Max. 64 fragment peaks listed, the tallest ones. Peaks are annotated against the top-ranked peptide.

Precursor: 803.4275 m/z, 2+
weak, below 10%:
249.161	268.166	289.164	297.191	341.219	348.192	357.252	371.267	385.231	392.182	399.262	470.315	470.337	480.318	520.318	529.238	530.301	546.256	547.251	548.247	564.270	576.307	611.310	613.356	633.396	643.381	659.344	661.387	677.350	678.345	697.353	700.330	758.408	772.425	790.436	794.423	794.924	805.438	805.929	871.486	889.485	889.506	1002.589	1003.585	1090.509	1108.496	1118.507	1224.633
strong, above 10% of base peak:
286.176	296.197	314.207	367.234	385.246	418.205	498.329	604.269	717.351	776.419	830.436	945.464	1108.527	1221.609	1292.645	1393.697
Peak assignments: 289.164 -> y2, 418.205 -> y3, 547.251 -> y4, 604.269 -> y5, 717.351 -> y6, 830.436 -> y7, 945.464 -> y8, 1108.527 -> y9, 1221.609 -> y10, 611.310 -> y10++, 1292.645 -> y11, 1393.697 -> y12, 697.353 -> y12++, 314.207 -> b3, 385.246 -> b4, 498.329 -> b5, 661.387 -> b6, 776.419 -> b7, 889.506 -> b8, 1002.589 -> b9, 529.238 -> y4-H2O, 700.330 -> y6-NH3, 1090.509 -> y9-H2O, 546.256 -> y9-NH3++, 296.197 -> b3-H2O, 367.234 -> b4-H2O, 480.318 -> b5-H2O, 643.381 -> b6-H2O, 758.408 -> b7-H2O, 871.486 -> b8-H2O, 357.252 -> a4, 470.337 -> a5, 633.396 -> a6, 794.423 -> precursor-H2O++, 268.166 -> internal-ITA-H2O, 286.176 -> internal-ITA, 348.192 -> internal-AIY, 392.182 -> internal-IYD, 399.262 -> internal-ITAI, 794.924 -> precursor-H2O++ 13C
Peptide candidates:
* VITAIYDLLGEENR - near certain
Theoretical neutral mass: 1604.8410 Da
Precursor mass error: -0.3 ppm
Measured neutral mass: 1604.840 Da

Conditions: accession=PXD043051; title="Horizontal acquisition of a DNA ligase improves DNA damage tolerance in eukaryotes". The sample is from Adineta vaga. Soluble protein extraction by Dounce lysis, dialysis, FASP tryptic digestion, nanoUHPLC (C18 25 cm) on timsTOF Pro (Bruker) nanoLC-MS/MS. Sample conditions: material: whole animal soluble protein extract. Protease used: trypsin. Tandem mass spectra were obtained on timsTOF Pro.